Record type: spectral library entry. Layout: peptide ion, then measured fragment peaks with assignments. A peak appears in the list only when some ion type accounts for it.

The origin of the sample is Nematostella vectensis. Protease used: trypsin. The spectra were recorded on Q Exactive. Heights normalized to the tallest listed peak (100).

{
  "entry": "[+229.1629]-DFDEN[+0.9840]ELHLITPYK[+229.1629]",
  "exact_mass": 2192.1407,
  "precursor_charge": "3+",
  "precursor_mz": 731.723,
  "data": {"102.055": [6, "imm E"], "110.071": [100, "imm H"], "120.080": [2, "imm F"], "136.075": [8, "imm Y"], "223.154": [7, "internal LH-CO"], "230.169": [10, "cleaved tag"], "251.149": [7, "internal LH"], "318.698": [2, "y3++"], "345.195": [3, "b1+"], "364.233": [3, "internal LHL"], "376.274": [15, "y1+"], "380.192": [3, "internal ELH"], "492.263": [1, "b2+"], "539.339": [4, "y2+"], "606.769": [1, "b8-H2O++"], "607.290": [9, "b3+"], "636.389": [40, "y3+"], "719.425": [1, "y4-H2O+"], "736.333": [5, "b4+"], "737.437": [19, "y4+"], "850.520": [12, "y5+"], "851.358": [14, "b5+"], "952.401": [2, "a6+"], "962.389": [1, "b6-H2O+"], "963.605": [4, "y6+"], "980.400": [25, "b6+"], "1065.491": [4, "a7+"], "1075.474": [2, "b7-H2O+"], "1093.484": [31, "b7+"], "1202.548": [8, "a8+"], "1230.542": [22, "b8+"], "1315.631": [1, "a9+"], "1343.632": [3, "b9+"]}
}
Confidence in the match: 99%